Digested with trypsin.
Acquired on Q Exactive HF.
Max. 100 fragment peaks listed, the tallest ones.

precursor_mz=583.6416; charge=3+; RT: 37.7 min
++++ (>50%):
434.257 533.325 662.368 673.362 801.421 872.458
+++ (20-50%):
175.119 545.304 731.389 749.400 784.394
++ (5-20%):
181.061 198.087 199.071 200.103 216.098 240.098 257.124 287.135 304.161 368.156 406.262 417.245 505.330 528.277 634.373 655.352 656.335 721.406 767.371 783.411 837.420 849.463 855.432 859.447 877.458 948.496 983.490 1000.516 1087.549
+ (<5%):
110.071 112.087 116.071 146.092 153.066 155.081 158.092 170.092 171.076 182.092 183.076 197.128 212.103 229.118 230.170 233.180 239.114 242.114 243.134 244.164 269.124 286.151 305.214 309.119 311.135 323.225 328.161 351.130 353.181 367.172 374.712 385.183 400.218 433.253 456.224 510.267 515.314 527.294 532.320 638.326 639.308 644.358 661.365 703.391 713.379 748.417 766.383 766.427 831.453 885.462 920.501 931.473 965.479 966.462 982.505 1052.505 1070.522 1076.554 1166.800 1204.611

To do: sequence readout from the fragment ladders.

The precursor at m/z 583.6416 with charge 3+ has a neutral mass of 1747.903 Da.

y ions in order from the C-terminus, measured from water plus a proton (19.018):
y1 175.119: +156.101 = R
y2 304.161: +129.042 = E
y3 417.245: +113.084 = L/I
y4 545.304: +128.059 = Q
y5 673.362: +128.058 = Q
y6 801.421: +128.059 = Q
y7 872.458: +71.037 = A
y8 1000.516: +128.058 = Q
y9 1087.549: +87.033 = S
Spacing between the final y ion and MH+: 661.36 = an unresolved gap

Stepping through the b ions from the N-terminus, beginning from a proton (1.007):
b1 434.257: +433.250 = E with the terminal +304.21
b2 533.325: +99.068 = V
b3 662.368: +129.043 = E
b4 749.400: +87.032 = S
b5 877.458: +128.058 = Q
b6 948.496: +71.038 = A
b7 1076.554: +128.058 = Q
b8 1204.611: +128.057 = Q

(tmtpro)-EVESQAQQQLER matches; calculated mass 1747.903 Da. Telling L from I takes more than these masses.

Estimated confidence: firm
Matched peaks: 112.09 is Imm-R-NH3, 158.09 is y1-NH3, 175.12 is y1, 198.09 is int. SQ-H2O, 200.10 is int. QA, 216.10 is int. SQ, 229.12 is int. VE, 243.13 is int. LE, 257.12 is int. QQ, 286.15 is y2-H2O, 287.14 is y2-NH3, 304.16 is y2, 305.21 is whole tag, 328.16 is int. QAQ, 385.18 is int. QQQ, 400.22 is y3-NH3, 406.26 is a1, 417.25 is y3, 434.26 is b1, 505.33 is a2, 515.31 is b2-H2O, 527.29 is y4-H2O, 528.28 is y4-NH3, 533.33 is b2, 545.30 is y4, 634.37 is a3, 644.36 is b3-H2O, 655.35 is y5-H2O, 656.34 is y5-NH3, 662.37 is b3, 673.36 is y5, 721.41 is a4, 731.39 is b4-H2O, 749.40 is b4, 783.41 is y6-H2O, 784.39 is y6-NH3, 801.42 is y6, 849.46 is a5, 855.43 is y7-NH3, 859.45 is b5-H2O, 872.46 is y7, 877.46 is b5, 920.50 is a6, 931.47 is b6-NH3, 948.50 is b6, 982.51 is y8-H2O, 983.49 is y8-NH3, 1000.52 is y8, 1070.52 is y9-NH3, 1076.55 is b7, 1087.55 is y9, 1204.61 is b8